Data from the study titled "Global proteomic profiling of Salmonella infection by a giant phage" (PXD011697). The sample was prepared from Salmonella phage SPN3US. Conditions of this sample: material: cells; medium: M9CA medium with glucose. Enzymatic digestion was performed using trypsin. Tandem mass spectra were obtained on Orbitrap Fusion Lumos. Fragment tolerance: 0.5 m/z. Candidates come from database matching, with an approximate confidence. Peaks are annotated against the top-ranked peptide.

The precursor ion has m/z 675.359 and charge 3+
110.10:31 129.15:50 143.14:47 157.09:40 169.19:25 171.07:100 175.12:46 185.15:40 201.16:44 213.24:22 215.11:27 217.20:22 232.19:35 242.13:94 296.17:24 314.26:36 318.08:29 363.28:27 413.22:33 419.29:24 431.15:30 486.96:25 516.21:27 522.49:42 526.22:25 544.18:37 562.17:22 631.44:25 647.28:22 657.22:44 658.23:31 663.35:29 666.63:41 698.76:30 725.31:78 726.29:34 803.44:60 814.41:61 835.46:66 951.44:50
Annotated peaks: imm H (110.10), a2 (143.14), y1-H2O (157.09), b2 (171.07), y1 (175.12), b3 (242.13), y4 (516.21), y12++ (663.35), y13++ (698.76), y7 (814.41), y16++ (835.46), y8 (951.44)
Ranked matches:
1. VAALGSEAGGM(+15.99)LHGLQVLER (confidence 90%)
Modifications: oxidation on M11
Formula: C86H146N26O28S
Theoretical neutral mass: 2023.0521 Da
Share of listed intensity explained: 39%
Bond coverage: 9 of 19
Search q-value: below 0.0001
Precursor neutral mass: 2023.055 Da
Residues whose order the peaks leave open: V1-A2, G5-E7, G9-L12, G14-Q16, V17-E19